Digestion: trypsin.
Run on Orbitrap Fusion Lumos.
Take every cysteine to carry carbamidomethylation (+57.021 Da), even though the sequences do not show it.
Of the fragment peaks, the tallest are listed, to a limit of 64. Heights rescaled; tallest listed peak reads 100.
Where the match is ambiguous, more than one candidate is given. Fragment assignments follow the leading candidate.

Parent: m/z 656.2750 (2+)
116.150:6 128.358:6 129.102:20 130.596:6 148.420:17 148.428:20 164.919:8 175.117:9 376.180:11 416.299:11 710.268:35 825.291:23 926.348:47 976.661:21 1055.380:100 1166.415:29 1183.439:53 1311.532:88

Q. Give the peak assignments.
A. {"175.12": "y(1)", "710.27": "y(5)", "825.29": "y(6)", "926.35": "y(7)", "1055.38": "y(8)", "1166.42": "y(9)-NH3", "1183.44": "y(9)", "1311.53": "p"}

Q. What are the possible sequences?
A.
1) KQETDCCQSR, 99%